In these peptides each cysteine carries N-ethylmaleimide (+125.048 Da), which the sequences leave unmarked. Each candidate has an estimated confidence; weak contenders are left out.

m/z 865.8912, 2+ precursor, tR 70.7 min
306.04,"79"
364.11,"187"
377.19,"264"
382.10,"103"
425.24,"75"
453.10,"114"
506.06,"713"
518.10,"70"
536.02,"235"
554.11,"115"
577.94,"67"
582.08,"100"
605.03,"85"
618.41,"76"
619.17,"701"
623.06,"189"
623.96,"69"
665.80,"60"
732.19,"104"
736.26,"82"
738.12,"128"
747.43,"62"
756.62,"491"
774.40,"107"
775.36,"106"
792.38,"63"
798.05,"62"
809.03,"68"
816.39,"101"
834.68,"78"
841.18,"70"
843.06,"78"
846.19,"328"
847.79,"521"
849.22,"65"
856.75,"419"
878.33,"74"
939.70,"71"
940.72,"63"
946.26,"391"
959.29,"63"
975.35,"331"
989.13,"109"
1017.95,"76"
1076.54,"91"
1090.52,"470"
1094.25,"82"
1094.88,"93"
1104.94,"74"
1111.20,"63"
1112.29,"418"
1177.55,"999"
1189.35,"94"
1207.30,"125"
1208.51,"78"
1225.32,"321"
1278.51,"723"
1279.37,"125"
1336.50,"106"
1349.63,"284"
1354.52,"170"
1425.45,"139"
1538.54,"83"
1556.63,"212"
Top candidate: MSYATSDENIIEAMR
Chance of being right: 99%
Explained intensity: 73% | Bonds covered: 13 of 14 | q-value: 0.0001 | Measured neutral mass: 1729.768 Da
Annotated peaks:
306.04,"79" <y2+>
364.11,"187" <b3-H2O+>
377.19,"264" <y3+>
382.10,"103" <b3+>
425.24,"75" <a4+>
453.10,"114" <b4+>
506.06,"713" <y4+>
518.10,"70" <unassigned>
536.02,"235" <b5-H2O+>
554.11,"115" <b5+>
577.94,"67" <unassigned>
582.08,"100" <unassigned>
605.03,"85" <unassigned>
618.41,"76" <unassigned>
619.17,"701" <y5+>
623.06,"189" <b6-H2O+>
623.96,"69" <b6-H2O+ 13C>
665.80,"60" <unassigned>
732.19,"104" <y6+>
736.26,"82" <unassigned>
738.12,"128" <b7-H2O+>
747.43,"62" <unassigned>
756.62,"491" <y13++>
774.40,"107" <unassigned>
775.36,"106" <unassigned>
792.38,"63" <unassigned>
798.05,"62" <unassigned>
809.03,"68" <unassigned>
816.39,"101" <unassigned>
834.68,"78" <unassigned>
841.18,"70" <unassigned>
843.06,"78" <unassigned>
846.19,"328" <y7+>
847.79,"521" <unassigned>
849.22,"65" <unassigned>
856.75,"419" <parent-H2O++>
878.33,"74" <unassigned>
939.70,"71" <unassigned>
940.72,"63" <unassigned>
946.26,"391" <unassigned>
959.29,"63" <unassigned>
975.35,"331" <y8+>
989.13,"109" <unassigned>
1017.95,"76" <unassigned>
1076.54,"91" <unassigned>
1090.52,"470" <y9+>
1094.25,"82" <b10-H2O+>
1094.88,"93" <unassigned>
1104.94,"74" <unassigned>
1111.20,"63" <unassigned>
1112.29,"418" <b10+>
1177.55,"999" <y10+>
1189.35,"94" <unassigned>
1207.30,"125" <b11-H2O+>
1208.51,"78" <unassigned>
1225.32,"321" <b11+>
1278.51,"723" <y11+>
1279.37,"125" <y11+ 13C>
1336.50,"106" <b12-H2O+>
1349.63,"284" <y12+>
1354.52,"170" <b12+>
1425.45,"139" <b13+>
1538.54,"83" <b14-H2O+>
1556.63,"212" <b14+>

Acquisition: Enzyme used for proteolysis: trypsin. Instrument used: Orbitrap Fusion Lumos. Fragmentation used: CID. Fragment tolerance: 0.5 m/z.